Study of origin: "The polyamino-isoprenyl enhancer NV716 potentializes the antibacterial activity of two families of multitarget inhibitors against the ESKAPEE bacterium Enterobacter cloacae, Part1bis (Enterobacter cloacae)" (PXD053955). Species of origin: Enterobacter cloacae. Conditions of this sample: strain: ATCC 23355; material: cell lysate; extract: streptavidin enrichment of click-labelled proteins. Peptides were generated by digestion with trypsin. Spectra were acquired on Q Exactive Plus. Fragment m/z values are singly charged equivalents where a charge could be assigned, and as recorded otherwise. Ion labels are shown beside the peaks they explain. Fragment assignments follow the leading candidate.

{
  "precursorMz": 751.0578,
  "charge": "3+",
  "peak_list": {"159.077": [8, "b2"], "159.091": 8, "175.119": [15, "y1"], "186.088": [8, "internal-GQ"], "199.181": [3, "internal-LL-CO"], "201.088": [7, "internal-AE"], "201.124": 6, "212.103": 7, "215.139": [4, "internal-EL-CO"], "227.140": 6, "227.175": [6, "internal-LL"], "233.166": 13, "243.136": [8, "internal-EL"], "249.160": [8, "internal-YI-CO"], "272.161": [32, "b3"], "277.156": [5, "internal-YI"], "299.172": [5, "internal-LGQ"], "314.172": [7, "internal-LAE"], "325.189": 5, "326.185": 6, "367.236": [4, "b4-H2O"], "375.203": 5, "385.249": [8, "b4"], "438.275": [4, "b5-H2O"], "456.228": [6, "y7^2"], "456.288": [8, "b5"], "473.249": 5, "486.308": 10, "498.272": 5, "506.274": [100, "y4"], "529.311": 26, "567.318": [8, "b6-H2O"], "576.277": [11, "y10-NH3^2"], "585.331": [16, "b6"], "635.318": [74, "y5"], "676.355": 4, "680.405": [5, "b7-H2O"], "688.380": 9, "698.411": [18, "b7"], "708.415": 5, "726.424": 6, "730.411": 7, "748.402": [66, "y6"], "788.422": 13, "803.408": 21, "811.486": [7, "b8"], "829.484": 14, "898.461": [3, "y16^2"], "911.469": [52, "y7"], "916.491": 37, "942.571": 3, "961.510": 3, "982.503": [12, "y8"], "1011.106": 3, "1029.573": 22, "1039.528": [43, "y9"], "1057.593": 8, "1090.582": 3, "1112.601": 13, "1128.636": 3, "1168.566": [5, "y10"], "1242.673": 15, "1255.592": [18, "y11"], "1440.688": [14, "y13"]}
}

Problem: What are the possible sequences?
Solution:
* SALLAELLGQSEGAYIEPSFR - very strong, 99%

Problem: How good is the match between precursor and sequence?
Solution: Calculation gives m/z 751.0583, hence an error of -0.7 ppm.

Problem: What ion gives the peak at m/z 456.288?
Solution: m/z 456.288: b5, the first 5 residues (SALLA), charge 1+.

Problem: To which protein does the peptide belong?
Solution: Maltose O-acetyltransferase (maa, A0A7H8UJY1), residues 47 to 67.

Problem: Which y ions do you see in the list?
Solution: y1, y4, y5, y6, y7, y8, y9, y10, y11, y13 and y16.